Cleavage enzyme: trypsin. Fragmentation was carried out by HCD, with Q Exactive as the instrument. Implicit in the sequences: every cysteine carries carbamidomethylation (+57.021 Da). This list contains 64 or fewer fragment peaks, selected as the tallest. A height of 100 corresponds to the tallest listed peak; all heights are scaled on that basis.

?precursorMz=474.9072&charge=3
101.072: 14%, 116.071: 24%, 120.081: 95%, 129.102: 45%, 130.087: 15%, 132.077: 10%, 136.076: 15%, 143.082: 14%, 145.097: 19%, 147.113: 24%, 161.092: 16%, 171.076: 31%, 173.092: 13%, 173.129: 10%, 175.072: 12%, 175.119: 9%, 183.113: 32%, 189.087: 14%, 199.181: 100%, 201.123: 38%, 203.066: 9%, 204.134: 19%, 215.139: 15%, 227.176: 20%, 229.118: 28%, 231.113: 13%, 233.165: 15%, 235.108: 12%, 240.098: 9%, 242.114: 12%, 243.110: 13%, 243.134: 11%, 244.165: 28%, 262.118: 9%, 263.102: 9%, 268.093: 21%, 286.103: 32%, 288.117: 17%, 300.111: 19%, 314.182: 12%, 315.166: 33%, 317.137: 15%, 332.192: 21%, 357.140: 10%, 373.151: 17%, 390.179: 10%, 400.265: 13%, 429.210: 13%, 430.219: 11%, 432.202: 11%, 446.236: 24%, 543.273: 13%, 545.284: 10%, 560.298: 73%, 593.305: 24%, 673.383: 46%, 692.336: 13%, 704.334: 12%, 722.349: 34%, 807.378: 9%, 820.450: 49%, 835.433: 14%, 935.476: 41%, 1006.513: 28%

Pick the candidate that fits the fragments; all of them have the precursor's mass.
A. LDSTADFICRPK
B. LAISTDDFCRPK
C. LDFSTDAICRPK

Answer: A, LDSTADFICRPK. The b and y ions that match come to 9 for A, 4 for B and 7 for C.

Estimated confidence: 0.99
Peak assignments: 120.081 -> immonium F, 129.102 -> y1-H2O, 130.087 -> y1-NH3, 147.113 -> y1, 201.123 -> a2, 229.118 -> b2, 244.165 -> y2, 288.117 -> int TAD, 400.265 -> y3, 543.273 -> y4-NH3, 545.284 -> y9-H2O 2+, 560.298 -> y4, 673.383 -> y5, 820.450 -> y6, 935.476 -> y7, 1006.513 -> y8